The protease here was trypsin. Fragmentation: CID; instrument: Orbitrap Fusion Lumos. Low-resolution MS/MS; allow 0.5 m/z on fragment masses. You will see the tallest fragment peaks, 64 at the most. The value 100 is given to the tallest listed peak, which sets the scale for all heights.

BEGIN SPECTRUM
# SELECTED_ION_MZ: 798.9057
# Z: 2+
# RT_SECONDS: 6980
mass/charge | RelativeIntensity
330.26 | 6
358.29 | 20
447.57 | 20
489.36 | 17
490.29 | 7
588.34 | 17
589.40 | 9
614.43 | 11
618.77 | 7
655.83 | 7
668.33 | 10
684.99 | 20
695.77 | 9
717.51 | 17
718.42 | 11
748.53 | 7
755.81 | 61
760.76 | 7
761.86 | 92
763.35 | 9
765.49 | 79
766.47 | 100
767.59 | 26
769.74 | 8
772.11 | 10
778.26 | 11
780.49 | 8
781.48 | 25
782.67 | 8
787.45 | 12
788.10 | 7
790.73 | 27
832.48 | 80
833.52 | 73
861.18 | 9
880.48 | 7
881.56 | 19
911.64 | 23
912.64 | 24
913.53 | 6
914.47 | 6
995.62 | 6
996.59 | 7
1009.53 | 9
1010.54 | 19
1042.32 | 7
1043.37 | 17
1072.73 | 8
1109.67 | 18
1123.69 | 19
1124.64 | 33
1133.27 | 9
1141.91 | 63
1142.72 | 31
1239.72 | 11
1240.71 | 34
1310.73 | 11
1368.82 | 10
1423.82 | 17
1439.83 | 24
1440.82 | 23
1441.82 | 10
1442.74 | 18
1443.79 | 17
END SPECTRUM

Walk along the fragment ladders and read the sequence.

Converting the precursor at m/z 798.9057 (2+) to neutral mass gives 1595.797 Da.

y fragments, read from the C-terminus, starting with one water and one proton (19.018):
y ion 765.49: +746.47 = a gap, left open
y ion 880.48: +114.99 = D
y ion 1009.53: +129.05 = E
y ion 1239.72: +230.19 = maybe D + D, or E + T, or M + V; order not shown
What remains between the final y ion and the whole peptide (MH+)? 357.08 = Q with the terminal +229.16

In the b series, reading runs from the N-terminus and begins at a proton (1.007):
b1 358.29: +357.28 = Q with the terminal +229.16
b2 489.36: +131.07 = M
b3 588.34: +98.98 = V
b4 717.51: +129.17 = E
b5 832.48: +114.97 = D
b6 995.62: +163.14 = Y
b7 1123.69: +128.07 = Q
The last b ion falls 455.10 short of MH+ minus water, which corresponds to a gap, left open

Partial sequence: (tmt)-QMVEDYQ[gap 455.10].

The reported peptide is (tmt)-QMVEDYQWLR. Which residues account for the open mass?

The gap of 455.10 is WLR, calculated 455.264.
Calculated mass 1595.797 Da; observed 1595.797 Da.

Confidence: 99%
Assignments:
| m/z | ion |
|---|---|
| 330.26 | a1 |
| 358.29 | b1 |
| 489.36 | b2 |
| 490.29 | b2 iso1 |
| 588.34 | b3 |
| 717.51 | b4 |
| 748.53 | y5-NH3 |
| 765.49 | y5 |
| 832.48 | b5 |
| 880.48 | y6 |
| 995.62 | b6 |
| 1009.53 | y7 |
| 1123.69 | b7 |
| 1239.72 | y9 |